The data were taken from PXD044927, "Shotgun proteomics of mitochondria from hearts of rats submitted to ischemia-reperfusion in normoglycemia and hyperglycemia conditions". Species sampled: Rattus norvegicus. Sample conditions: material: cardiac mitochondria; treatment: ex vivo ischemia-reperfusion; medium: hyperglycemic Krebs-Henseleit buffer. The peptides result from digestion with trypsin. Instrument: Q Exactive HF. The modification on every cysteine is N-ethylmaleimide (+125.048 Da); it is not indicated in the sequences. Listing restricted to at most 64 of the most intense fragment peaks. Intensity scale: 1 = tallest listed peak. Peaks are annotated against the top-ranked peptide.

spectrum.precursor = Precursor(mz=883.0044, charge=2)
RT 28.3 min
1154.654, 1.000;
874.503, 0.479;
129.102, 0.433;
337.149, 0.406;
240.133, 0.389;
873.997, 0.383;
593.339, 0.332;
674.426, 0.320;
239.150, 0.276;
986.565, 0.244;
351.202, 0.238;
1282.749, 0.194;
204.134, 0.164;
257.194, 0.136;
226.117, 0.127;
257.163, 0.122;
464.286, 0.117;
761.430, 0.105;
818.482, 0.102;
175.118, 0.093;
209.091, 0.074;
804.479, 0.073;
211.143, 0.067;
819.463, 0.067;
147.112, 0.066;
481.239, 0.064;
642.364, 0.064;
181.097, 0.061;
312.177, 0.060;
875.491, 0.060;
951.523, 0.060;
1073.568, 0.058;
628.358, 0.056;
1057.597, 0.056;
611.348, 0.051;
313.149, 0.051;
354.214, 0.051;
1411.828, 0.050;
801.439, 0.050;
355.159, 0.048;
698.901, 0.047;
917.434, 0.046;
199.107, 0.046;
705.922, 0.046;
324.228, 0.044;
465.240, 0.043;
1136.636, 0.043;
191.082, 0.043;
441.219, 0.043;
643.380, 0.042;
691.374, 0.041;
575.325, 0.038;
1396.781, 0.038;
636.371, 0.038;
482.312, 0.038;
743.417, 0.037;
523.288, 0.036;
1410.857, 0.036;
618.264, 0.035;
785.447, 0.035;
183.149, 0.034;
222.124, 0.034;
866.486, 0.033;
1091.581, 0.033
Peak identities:
* 147.112 = y(1) +K
* 204.134 = y(2) +G
* 351.202 = y(3) +F
* 464.286 = y(4) +L
* 674.426 = y(6) +PL
* 986.565 = y(9) +PSQ
* 1057.597 = y(10) +A
* 1154.654 = y(11) +P
* 1282.749 = y(12) +K
* 705.922 = y(13) 2+ +K
* 818.482 = y(15) 2+ +PQ
* 355.159 = b(3) +EPQ
* 611.348 = b(5) +KK
* 1091.581 = b(10)
* 129.102 = y(1)-H2O
* 785.447 = y(7)-NH3
* 1136.636 = y(11)-H2O
* 209.091 = b(2)-H2O
* 337.149 = b(3)-H2O
* 465.240 = b(4)-H2O
* 593.339 = b(5)-H2O
* 691.374 = b(6)-NH3
* 761.430 = b(7)-H2O
* 1073.568 = b(10)-H2O
* 642.364 = b(12)-H2O 2+
* 1396.781 = b(13)-H2O
* 698.901 = b(13)-H2O 2+
* 801.439 = b(15)-NH3 2+
* 199.107 = a(2)
* 873.997 = p-H2O 2+
* 183.149 = PL-CO internal
* 211.143 = PL internal
* 226.117 = PQ internal
* 257.194 = KK internal
* 313.149 = PSQ internal
* 324.228 = PLL internal
* 354.214 = PQK internal
* 481.239 = PAPSQ internal
* 523.288 = PSQPL internal
* 636.371 = PSQPLL internal
* 874.503 = p-H2O 2+ iso1
Candidate: EPQKKPAPSQPLLFGK - 99%
Theoretical neutral mass: 1763.9934 Da
Precursor error: +0.5 ppm
Bond coverage: 11 of 15
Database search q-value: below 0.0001
Protein match: Branched-chain-amino-acid aminotransferase, mitochondrial (Bcat2, O35854)
Taxon: Rattus norvegicus
Precursor neutral mass: 1763.994 Da
Order taken from the database: P2-Q3, P8-Q10, P11-L12